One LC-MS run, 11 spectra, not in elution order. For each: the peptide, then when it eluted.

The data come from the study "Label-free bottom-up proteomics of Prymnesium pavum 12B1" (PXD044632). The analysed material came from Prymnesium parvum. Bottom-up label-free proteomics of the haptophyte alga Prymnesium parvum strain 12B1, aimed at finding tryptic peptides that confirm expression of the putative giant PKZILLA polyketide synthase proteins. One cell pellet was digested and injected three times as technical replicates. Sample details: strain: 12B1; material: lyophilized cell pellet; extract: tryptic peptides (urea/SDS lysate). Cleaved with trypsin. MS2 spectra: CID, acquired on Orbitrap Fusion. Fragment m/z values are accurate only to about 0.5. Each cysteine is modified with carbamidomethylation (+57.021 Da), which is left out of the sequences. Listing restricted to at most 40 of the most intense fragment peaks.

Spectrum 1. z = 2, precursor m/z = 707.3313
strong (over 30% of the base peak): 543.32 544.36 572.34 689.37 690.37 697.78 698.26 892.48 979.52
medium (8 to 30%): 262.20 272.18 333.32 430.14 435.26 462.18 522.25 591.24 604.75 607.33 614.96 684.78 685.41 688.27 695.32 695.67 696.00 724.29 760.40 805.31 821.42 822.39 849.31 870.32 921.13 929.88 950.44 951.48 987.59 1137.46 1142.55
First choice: AEAYSSDPFLASR (confidence 0.99)
Peak assignments:
979.52	y9
690.37	y6
892.48	y8
698.26	precursor-H2O++
272.18	b3
333.32	y3
1142.55	y10
607.33	y11++
724.29	b7
435.26	b4
950.44	b9-H2O
522.25	b5
262.20	y2
805.31	y7
821.42	b8
591.24	b6-H2O
RT (min): 72.9

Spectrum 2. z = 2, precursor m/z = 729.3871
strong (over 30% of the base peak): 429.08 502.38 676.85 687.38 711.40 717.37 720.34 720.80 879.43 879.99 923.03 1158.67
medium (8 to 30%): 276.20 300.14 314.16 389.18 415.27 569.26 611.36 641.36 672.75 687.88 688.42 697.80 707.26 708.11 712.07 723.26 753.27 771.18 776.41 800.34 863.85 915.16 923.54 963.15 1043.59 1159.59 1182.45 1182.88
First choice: LWDQDIGQLITR (confidence 0.99)
Peak assignments:
687.38	y6
1158.67	y10
720.80	precursor-H2O++
502.38	y4
1043.59	y9
1159.59	y10 iso1
415.27	b3
276.20	y2
300.14	b2
641.36	b5-NH3
389.18	y3
RT (min): 102.6

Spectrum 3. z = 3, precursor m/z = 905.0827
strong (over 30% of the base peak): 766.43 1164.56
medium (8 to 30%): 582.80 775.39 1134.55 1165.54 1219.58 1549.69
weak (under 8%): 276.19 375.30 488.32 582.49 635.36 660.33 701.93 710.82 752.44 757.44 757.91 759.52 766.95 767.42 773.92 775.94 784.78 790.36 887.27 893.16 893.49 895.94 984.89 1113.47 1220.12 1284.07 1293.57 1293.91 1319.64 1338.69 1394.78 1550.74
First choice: KLQLDEDYEGQTEPDGEMFLVEK (confidence 0.99)
Peak assignments:
1164.56	y10
766.43	y6
775.39	b13++
582.80	y10++
1165.54	y10 iso1
1549.69	b13
1219.58	b21++
1134.55	b9
1319.64	b11
701.93	b12-H2O++
710.82	b12++
1293.57	y11
1394.78	y12
635.36	y5
1550.74	b13 iso1
660.33	b11++
1113.47	b19++
488.32	y4
375.30	y3
790.36	y14++
276.19	y2
RT (min): 92.7

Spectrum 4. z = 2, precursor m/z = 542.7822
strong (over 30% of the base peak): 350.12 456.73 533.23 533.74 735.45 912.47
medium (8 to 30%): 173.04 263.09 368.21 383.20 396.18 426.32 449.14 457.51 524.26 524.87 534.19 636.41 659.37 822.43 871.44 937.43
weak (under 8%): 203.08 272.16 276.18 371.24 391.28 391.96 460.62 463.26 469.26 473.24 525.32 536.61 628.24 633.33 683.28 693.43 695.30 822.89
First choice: TAPRPIVSDE (confidence 0.99)
Peak assignments:
456.73	y8++
912.47	y8
533.74	precursor-H2O++
735.45	b7
350.12	y3
636.41	b6
822.43	b8
937.43	b9
449.14	y4
426.32	b4
263.09	y2
368.21	b7++
659.37	y6
173.04	b2
469.26	b9++
RT (min): 32.3

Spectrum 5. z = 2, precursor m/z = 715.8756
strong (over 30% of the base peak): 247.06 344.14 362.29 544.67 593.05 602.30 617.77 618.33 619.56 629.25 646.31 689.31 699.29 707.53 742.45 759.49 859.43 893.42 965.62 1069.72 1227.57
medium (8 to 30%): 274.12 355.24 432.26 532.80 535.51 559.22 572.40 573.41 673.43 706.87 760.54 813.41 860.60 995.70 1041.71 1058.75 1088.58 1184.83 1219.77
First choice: VFDPLGLADLGGEK (confidence 0.99)
Peak assignments:
618.33	y6
344.14	b3-H2O
247.06	b2
689.31	y7
593.05	y12++
859.43	y9
1069.72	y11
742.45	b7
362.29	b3
629.25	b6
535.51	y11++
813.41	b8
706.87	precursor-H2O++
1184.83	y12
1041.71	b10
572.40	b5
RT (min): 105.4

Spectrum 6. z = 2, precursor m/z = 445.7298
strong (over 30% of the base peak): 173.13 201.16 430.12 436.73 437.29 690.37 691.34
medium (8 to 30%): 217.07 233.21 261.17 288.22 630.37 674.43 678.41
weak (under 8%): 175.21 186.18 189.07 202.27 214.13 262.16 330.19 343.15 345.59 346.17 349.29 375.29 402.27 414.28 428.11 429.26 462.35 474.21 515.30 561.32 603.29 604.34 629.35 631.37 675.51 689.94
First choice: SLSEDALR (confidence 0.98)
Peak assignments:
690.37	y6
436.73	precursor-H2O++
173.13	a2
201.16	b2
691.34	y6 iso1
288.22	y2 or b3
474.21	y4
175.21	y1
402.27	y7++
RT (min): 39.5

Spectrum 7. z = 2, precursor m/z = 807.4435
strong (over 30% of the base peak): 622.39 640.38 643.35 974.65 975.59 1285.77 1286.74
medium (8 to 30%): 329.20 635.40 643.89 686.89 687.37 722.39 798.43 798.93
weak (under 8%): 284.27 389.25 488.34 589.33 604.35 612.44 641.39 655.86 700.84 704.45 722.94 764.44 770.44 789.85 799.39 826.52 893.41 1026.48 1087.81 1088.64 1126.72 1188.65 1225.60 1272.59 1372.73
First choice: GLASPTLPLEFVQNK (confidence 0.99)
Peak assignments:
974.65	y8
1285.77	y11
643.35	y11++
640.38	b7
975.59	y8 iso1
1286.74	y11 iso1
622.39	b7-H2O
798.43	precursor-H2O++
686.89	y12++
329.20	b4
635.40	y5
722.39	y13++
488.34	y4
1372.73	y12
641.39	b7 iso1
1087.81	y9
389.25	y3
1126.72	b11
612.44	a7
1188.65	y10
1225.60	b12
764.44	y6
RT (min): 100.0

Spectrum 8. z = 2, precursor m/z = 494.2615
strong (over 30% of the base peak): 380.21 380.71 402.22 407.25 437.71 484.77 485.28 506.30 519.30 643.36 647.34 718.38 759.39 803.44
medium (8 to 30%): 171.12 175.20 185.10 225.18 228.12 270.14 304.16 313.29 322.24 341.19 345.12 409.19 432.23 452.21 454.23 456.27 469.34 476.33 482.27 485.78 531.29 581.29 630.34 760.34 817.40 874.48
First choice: LGVAQSQER (confidence 0.99)
Peak assignments:
718.38	y6
485.28	precursor-H2O++
437.71	y8++
519.30	y4
647.34	y5
270.14	b3
874.48	y8
469.34	b5
409.19	y7++
341.19	b4
175.20	y1
630.34	y5-NH3
452.21	b5-NH3
313.29	a4
304.16	y2
432.23	y3
171.12	b2
817.40	y7
RT (min): 20.0

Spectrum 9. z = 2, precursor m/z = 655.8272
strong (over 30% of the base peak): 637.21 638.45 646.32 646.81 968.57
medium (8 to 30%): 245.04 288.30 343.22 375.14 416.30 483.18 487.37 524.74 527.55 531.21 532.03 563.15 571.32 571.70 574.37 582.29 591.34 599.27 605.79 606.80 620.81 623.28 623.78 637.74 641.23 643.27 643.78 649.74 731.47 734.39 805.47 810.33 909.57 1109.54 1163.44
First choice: TLQYACSAGAIR (confidence 0.99)
Peak assignments:
646.81	precursor-H2O++
968.57	y9
805.47	y8
416.30	y4
734.39	y7
343.22	b3
288.30	y2
487.37	y5
574.37	y6
RT (min): 53.1

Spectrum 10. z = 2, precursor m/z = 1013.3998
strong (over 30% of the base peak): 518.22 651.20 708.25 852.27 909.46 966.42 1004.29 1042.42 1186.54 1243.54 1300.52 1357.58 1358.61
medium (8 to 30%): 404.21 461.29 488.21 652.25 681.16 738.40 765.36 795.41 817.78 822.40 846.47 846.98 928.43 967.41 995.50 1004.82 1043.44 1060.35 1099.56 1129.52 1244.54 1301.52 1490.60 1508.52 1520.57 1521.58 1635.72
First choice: GGGYGGGYGGGGYGGGGGYGGGGDR (confidence 0.99)
Peak assignments:
1357.58	y17
966.42	y12
651.20	b8-H2O or y16++
1358.61	y17 iso1
1300.52	y16
518.22	y6
909.46	y11
1004.29	precursor-H2O++
1243.54	y15
1186.54	y14
1042.42	b13-H2O
708.25	b9-H2O
852.27	y10
846.47	y21++
967.41	y12 iso1
795.41	y9
1508.52	b19
1301.52	y16 iso1
1244.54	y15 iso1
738.40	y8
1129.52	y13
461.29	y5
822.40	b11-H2O
765.36	b10-H2O
1490.60	b19-H2O
1520.57	y18
404.21	y4
488.21	b7-H2O
817.78	y20++
1099.56	b14-H2O
1521.58	y18 iso1
1060.35	b13
1043.44	b13-H2O iso1
RT (min): 52.9

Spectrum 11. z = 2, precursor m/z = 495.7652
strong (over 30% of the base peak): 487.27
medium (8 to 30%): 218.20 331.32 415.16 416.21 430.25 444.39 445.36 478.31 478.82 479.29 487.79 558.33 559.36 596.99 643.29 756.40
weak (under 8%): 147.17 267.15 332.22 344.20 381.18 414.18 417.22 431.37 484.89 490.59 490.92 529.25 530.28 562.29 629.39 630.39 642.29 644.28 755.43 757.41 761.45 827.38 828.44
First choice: ETMANLIAK (confidence 0.99)
Peak assignments:
218.20	y2
444.39	y4
558.33	y5
756.40	b7-NH3
415.16	b4-H2O
331.32	y3
643.29	b6-NH3
629.39	y6
344.20	b3-H2O
147.17	y1
757.41	b7-NH3 iso1
827.38	b8-NH3
644.28	b6-NH3 iso1
529.25	b5-H2O
755.43	b7-H2O
642.29	b6-H2O
RT (min): 60.2